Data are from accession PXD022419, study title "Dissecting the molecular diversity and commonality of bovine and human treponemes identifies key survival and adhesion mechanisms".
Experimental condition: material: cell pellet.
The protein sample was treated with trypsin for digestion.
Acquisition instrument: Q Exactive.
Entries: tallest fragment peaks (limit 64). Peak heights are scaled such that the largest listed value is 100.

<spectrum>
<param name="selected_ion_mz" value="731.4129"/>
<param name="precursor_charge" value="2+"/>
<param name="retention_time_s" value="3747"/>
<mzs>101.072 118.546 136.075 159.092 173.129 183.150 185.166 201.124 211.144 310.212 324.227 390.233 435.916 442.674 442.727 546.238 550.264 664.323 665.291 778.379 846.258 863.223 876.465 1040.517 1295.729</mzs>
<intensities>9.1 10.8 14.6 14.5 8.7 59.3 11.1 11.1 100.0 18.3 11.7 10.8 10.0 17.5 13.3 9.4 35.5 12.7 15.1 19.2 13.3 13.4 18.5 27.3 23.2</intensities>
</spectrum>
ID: IPLVYVLNC[Carbamidomethyl]SGVK, probability 0.90
Elemental formula: C67H112N16O18S | Calculated monoisotopic mass: 1460.8061 Da | Intensity explained: 53% | Neutral mass: 1460.811 Da | Residues whose order the peaks leave open: I1-P2, V4-Y5, V6-N8, S10-K13
Ions assigned:
mz,ion
211.14,b2
183.15,a2
550.26,y5
876.47,y8
310.21,PLV internal
136.08,Imm-Y
324.23,b3
390.23,y4